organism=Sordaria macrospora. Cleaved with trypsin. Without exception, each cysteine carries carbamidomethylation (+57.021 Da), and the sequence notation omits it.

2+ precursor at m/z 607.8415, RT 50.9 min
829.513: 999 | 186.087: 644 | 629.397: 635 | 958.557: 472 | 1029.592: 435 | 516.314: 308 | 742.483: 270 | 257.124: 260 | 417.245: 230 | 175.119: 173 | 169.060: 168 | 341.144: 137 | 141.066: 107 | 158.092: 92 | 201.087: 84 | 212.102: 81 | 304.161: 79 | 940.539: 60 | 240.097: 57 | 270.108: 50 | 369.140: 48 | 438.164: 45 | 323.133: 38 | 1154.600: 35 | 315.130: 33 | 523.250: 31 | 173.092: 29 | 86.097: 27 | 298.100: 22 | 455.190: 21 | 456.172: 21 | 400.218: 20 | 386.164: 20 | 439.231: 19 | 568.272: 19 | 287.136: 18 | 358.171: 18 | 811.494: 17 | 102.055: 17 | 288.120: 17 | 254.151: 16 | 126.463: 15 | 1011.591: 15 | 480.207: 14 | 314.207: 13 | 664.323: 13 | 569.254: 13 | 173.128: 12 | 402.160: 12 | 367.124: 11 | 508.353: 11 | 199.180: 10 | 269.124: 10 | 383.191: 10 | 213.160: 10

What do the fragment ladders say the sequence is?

Precursor (2+) at m/z 607.8415: neutral mass 1213.668 Da.

Series: y; read from: C-terminus; start: water plus a proton (19.018):
y1 175.119: +156.101 = R
y2 304.161: +129.042 = E
y3 417.245: +113.084 = L/I
y4 516.314: +99.069 = V
y5 629.397: +113.083 = L/I
y6 742.483: +113.086 = L/I
y7 829.513: +87.030 = S
y8 958.557: +129.044 = E
y9 1029.592: +71.035 = A
End of the y ladder to MH+: 185.08 = maybe A + N, or G + Q; order not shown

b ladder from the N-terminus, baseline proton = 1.007:
b2 186.087: +185.080 = maybe A + N, or G + Q; order not shown
b3 257.124: +71.037 = A
b4 386.164: +129.040 = E

Together the steps give (185.080 Da)AESLLVLER, with each open stretch written as its mass. Read L as L or I.

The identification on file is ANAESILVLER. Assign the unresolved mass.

- AN: calculated 185.080, observed 185.080
Whole peptide: calculated 1213.667 Da, measured 1213.668.

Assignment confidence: near certain
Fragment ions:
  175.119 y1 +R
  304.161 y2 +E
  417.245 y3 +L
  516.314 y4 +V
  629.397 y5 +L
  742.483 y6 +I
  829.513 y7 +S
  958.557 y8 +E
  1029.592 y9 +A
  186.087 b2 +AN
  257.124 b3 +A
  386.164 b4 +E
  287.136 y2-NH3
  400.218 y3-NH3
  940.539 y8-H2O
  1011.591 y9-H2O
  169.060 b2-NH3
  240.097 b3-NH3
  369.140 b4-NH3
  455.190 b5-H2O
  456.172 b5-NH3
  568.272 b6-H2O
  569.254 b6-NH3
  158.092 a2
  358.171 a4
  173.092 internal AE-CO
  201.087 internal AE
  213.160 internal LV
  270.108 internal AES-H2O
  288.120 internal AES
  314.207 internal SIL
  315.130 internal NAE
  402.160 internal NAES
  86.097 Imm-L/I
  102.055 Imm-E